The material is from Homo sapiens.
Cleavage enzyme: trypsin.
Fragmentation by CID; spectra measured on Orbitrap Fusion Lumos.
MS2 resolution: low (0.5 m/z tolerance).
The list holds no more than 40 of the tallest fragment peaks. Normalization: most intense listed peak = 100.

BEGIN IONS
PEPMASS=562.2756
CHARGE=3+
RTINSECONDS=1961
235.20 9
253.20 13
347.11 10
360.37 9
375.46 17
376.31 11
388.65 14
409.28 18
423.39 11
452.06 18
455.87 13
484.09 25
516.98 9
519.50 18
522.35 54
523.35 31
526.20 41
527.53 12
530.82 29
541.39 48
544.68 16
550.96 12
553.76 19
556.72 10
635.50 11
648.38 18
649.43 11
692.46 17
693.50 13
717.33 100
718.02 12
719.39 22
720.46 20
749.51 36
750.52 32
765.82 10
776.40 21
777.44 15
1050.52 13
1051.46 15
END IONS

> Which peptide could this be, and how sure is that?
[+229.1629]-C[+57.0215]EEAGC[+57.0215]GGLLRPH
Match probability: 0.99

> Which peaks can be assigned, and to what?
m/z 717.33: b11^2
m/z 522.35: y4
m/z 526.20: b8^2
m/z 749.51: y7
m/z 484.09: y9^2
m/z 719.39: b4
m/z 776.40: b5
m/z 519.50: y10^2
m/z 648.38: b3 or y12^2
m/z 409.28: y3
m/z 375.46: y7^2
m/z 692.46: y6
m/z 1050.52: b8
m/z 253.20: y2
m/z 635.50: y5
m/z 765.82: b12^2
m/z 556.72: prec-H2O^3
m/z 360.37: b4^2
m/z 516.98: b8-H2O^2
m/z 235.20: y2-H2O

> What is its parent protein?
NAD-dependent protein deacylase sirtuin-5, mitochondrial (SIRT5, Q9NXA8), residues 207 to 219.

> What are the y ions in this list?
y2, y3, y4, y5, y6, y7, y9 and y10.